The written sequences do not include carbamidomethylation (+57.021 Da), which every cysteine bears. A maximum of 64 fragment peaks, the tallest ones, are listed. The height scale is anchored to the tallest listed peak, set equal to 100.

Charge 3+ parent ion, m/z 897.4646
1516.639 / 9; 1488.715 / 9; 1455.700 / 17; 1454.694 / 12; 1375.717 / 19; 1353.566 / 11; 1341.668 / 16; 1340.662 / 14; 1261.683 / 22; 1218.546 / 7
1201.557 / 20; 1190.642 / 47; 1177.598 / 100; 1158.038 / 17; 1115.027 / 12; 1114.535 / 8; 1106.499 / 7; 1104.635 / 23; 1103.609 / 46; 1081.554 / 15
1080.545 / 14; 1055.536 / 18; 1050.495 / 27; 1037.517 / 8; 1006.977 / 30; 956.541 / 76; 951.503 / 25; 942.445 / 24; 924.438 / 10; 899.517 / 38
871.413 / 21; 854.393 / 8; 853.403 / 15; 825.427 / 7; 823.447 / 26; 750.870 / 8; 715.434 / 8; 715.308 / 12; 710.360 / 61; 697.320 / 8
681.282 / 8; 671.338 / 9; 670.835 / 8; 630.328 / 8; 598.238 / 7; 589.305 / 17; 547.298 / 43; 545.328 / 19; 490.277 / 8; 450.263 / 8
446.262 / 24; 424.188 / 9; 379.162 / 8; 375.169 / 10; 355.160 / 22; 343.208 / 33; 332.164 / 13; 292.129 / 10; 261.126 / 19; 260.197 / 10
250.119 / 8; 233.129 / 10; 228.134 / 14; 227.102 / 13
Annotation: 260.197 y(2), 446.262 y(4), 545.328 y(5), 715.434 y(7), 899.517 y(9), 450.263 y(9)^2, 956.541 y(10), 1103.609 y(11), 1190.642 y(12), 1261.683 y(13), 1375.717 y(14), 871.413 b(8), 942.445 b(9), 1055.536 b(10), 750.870 b(14)^2, 951.503 y(19)-NH3^2, 697.320 b(6)-H2O, 853.403 b(8)-H2O, 854.393 b(8)-NH3, 924.438 b(9)-H2O, 1037.517 b(10)-H2O, 228.134 int GVA, 292.129 int SFG, 332.164 int AIM(ox), 375.169 int M(ox)LN
Interpretation: ENDKEVGVAIM(ox)LNASFGPSGIVGELK
Posterior probability: 0.99
Could also be: none in contention
Modified residues: oxidation on M11 | Formula: C117H192N30O40S | Share of listed intensity explained: 42% | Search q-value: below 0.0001 | From protein: Apolipophorins (100120378, A0A7M7G5E8) | Residues: 2027-2052 | Organism: Nasonia vitripennis | Residues the ladder does not order: E1-V8, M11-L12, P18-S19, G20-I21, G23-E24, L25-K26

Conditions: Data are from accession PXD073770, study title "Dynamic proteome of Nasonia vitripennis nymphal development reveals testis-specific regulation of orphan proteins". Organism: Nasonia vitripennis. Proteins were proteolysed with trypsin. Measured on Q Exactive HF.